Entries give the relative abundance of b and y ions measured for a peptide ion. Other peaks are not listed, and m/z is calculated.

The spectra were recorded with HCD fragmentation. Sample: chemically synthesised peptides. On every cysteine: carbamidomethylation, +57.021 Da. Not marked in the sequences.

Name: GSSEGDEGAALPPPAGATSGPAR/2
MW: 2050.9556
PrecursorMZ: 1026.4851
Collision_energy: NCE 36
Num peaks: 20
175.119 1 y1
343.209 1 y3
400.230 2 y4
487.262 2 y5
491.259 5 y11^2
539.786 1 y12^2
588.310 1 y6
659.347 1 y7
716.369 2 y8
787.406 1 y9
790.285 1 b9
861.322 1 b10
884.458 7 y10
981.511 11 y11
1078.564 100 y12
1191.648 10 y13
1262.685 8 y14
1333.722 1 y15
1390.744 3 y16
1519.786 1 y17

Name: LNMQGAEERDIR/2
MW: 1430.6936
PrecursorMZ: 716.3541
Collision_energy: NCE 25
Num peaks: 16
175.119 6 y1
228.134 2 b2
288.203 100 y2
359.175 1 b3
403.230 1 y3
487.233 1 b4
559.331 3 y4
602.791 3 y10^2
659.812 1 y11^2
688.374 3 y5
744.334 1 b7
945.475 1 y8
1029.478 1 b9
1073.533 1 y9
1144.505 86 b10
1257.589 4 b11

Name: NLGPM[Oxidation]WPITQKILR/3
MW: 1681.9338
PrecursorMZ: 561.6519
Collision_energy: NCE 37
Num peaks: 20
175.119 13 y1
228.134 20 b2
265.195 1 y4^2
285.156 3 b3
288.203 6 y2
329.224 1 y5^2
379.748 3 y6^2
401.287 10 y3
484.816 22 y8^2
529.382 11 y4
577.856 9 y9^2
651.374 3 y10^2
657.441 10 y5
699.900 3 y11^2
728.411 3 y12^2
758.488 28 y6
871.572 10 y7
968.625 100 y8
1154.704 19 y9
1301.740 1 y10

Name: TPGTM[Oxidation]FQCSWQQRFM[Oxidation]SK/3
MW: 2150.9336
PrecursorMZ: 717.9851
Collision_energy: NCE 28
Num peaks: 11
147.113 58 y1
199.108 43 b2
234.145 18 y2
256.129 20 b3
687.308 46 y10^2
812.408 24 y6
824.872 72 y12^2
898.389 28 y13^2
948.913 30 y14^2
977.424 100 y15^2
1025.950 18 y16^2

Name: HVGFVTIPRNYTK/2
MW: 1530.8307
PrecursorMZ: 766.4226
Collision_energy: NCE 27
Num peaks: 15
147.113 9 y1
237.135 62 b2
294.156 8 b3
441.224 9 b4
540.293 11 b5
641.341 7 b6
648.359 4 y11^2
693.370 9 b12^2
697.893 17 y12^2
754.425 5 b7
778.421 32 y6
992.552 24 y8
1091.621 13 y9
1295.711 100 y11
1394.779 13 y12

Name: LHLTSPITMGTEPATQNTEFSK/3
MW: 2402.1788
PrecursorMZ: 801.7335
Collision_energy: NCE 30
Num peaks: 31
147.113 6 y1
234.145 10 y2
251.150 29 b2
325.187 5 b6^2
364.234 18 b3
381.213 12 y3
381.729 1 b7^2
432.253 11 b8^2
465.282 6 b4
497.773 1 b9^2
510.256 5 y4
526.284 8 b10^2
552.314 18 b5
561.775 47 y10^2
576.808 1 b11^2
611.304 8 y5
649.367 5 b6
725.346 16 y6
762.451 22 b7
853.405 10 y7
863.499 26 b8
954.453 22 y8
994.539 9 b9
1025.490 13 y9
1051.560 9 b10
1122.543 100 y10
1152.608 4 b11
1251.585 5 y11
1281.651 10 b12
1352.633 3 y12
1409.654 6 y13

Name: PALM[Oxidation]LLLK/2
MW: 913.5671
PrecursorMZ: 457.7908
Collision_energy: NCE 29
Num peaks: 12
147.113 89 y1
169.097 92 b2
260.197 39 y2
282.181 14 b3
373.281 8 y3
429.217 26 b4
542.301 51 b5
633.400 27 y5
655.385 49 b6
746.484 100 y6
768.469 19 b7
817.522 98 y7

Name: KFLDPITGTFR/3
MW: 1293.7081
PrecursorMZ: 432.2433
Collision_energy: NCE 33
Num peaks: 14
175.119 13 y1
276.171 2 b2
291.156 1 y5^2
322.187 5 y2
389.255 20 b3
423.235 7 y3
480.257 34 y4
487.271 5 b9^2
504.282 42 b4
510.280 1 y9^2
581.304 100 y5
601.334 18 b5
694.388 2 y6
714.419 5 b6

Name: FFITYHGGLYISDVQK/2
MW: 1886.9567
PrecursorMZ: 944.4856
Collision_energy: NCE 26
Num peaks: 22
147.113 50 y1
275.171 42 y2
295.144 47 b2
374.240 21 y3
576.299 19 y5
608.820 21 y11^2
690.351 43 y12^2
740.875 74 y13^2
757.869 17 b13^2
797.417 59 y14^2
809.398 48 b6
852.446 35 y7
866.420 18 b7
923.441 17 b8
965.530 18 y8
1036.525 16 b9
1079.573 100 y10
1216.632 97 y11
1312.672 18 b11
1379.695 17 y12
1514.731 18 b13
1613.800 18 b14

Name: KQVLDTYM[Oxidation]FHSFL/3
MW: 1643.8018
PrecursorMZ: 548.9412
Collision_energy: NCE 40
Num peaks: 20
132.102 100 y1
252.134 1 y4^2
257.161 24 b2
279.170 13 y2
343.198 4 b6^2
356.229 69 b3
366.202 2 y3
469.313 38 b4
498.247 2 b8^2
503.261 43 y4
531.242 5 y8^2
584.340 55 b5
650.330 18 y5
683.827 2 b11^2
685.388 41 b6
797.365 20 y6
848.451 12 b7
960.428 4 y7
995.487 5 b8
1142.555 4 b9